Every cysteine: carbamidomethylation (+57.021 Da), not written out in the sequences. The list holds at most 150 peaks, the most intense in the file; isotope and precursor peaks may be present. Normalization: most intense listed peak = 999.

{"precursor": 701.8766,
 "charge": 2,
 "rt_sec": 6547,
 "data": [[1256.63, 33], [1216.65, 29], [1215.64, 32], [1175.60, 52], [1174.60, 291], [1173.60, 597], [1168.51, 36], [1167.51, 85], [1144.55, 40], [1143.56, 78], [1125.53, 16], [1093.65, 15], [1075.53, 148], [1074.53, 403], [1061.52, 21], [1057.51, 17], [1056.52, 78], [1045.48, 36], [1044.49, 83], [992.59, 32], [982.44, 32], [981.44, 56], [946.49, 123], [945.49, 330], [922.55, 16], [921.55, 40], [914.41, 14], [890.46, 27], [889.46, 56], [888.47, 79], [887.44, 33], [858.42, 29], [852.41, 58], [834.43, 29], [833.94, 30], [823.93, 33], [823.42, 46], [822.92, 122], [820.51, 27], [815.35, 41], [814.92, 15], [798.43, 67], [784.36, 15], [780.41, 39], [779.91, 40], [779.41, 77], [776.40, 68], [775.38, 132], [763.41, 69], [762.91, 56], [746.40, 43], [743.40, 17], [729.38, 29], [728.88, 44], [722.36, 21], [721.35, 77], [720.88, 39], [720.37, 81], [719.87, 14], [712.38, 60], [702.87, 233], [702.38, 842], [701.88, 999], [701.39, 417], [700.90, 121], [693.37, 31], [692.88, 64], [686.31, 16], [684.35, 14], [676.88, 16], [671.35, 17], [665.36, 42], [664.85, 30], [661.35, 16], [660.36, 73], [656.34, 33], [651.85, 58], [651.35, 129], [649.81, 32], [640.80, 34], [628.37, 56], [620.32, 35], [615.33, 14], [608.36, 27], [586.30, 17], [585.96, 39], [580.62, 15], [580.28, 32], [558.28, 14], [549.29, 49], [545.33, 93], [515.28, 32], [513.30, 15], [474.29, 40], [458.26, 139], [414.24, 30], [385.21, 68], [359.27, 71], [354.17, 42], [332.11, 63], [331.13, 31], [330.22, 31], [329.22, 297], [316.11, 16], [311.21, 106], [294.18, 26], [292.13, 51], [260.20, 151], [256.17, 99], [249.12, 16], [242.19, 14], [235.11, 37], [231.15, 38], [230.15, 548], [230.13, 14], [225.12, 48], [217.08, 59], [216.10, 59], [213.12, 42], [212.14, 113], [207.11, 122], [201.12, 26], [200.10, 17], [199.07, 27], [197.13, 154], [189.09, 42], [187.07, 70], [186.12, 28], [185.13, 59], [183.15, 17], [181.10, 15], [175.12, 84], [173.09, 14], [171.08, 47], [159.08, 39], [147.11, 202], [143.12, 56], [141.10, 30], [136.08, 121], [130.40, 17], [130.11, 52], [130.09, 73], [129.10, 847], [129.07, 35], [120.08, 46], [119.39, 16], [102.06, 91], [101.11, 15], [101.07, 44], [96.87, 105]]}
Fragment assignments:
  101.11 immonium K
  102.06 immonium E
  129.10 y1-H2O
  130.09 y1-NH3
  130.11 y1-H2O iso1
  147.11 y1
  159.08 internal EG-CO
  187.07 internal EG
  212.14 b2-H2O
  213.12 b2-NH3
  230.15 b2
  231.15 b2 iso1
  242.19 y2-H2O
  260.20 y2
  311.21 b3-H2O
  329.22 b3
  330.22 b3 iso1
  359.27 y3
  414.24 internal KVEG
  458.26 b4
  474.29 y4
  515.28 b5
  545.33 y5
  628.37 b6
  651.35 y12(2+)
  651.85 y12(2+) iso1
  660.36 y6
  692.88 prec-H2O(2+)
  693.37 prec-NH3(2+)
  701.88 prec(2+)
  702.38 prec(2+) iso1
  743.40 b7
  775.38 y7
  858.42 b8
  888.47 y8
  945.49 y9
  946.49 y9 iso1
  1044.49 b10
  1056.52 y10-H2O
  1074.53 y10
  1075.53 y10 iso1
  1125.53 b11-H2O
  1143.56 b11
  1173.60 y11
  1174.60 y11 iso1
  1175.60 y11 iso2
  1256.63 b12
Match: TKVEGIDDADVLK - firm
Elemental formula: C60H103N15O23; Monoisotopic mass: 1401.7351 Da; Mass error: +2.5 ppm; Share of listed intensity explained: 62%; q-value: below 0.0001; Measured neutral mass: 1401.739 Da; Order not shown by the fragments: none

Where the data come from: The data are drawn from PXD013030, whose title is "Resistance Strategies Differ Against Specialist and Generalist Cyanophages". Recorded for this sample: organism: Synechococcus; treatment: cyanophage infection. Proteolysis: trypsin. Acquisition details: instrument Q Exactive, fragmentation HCD.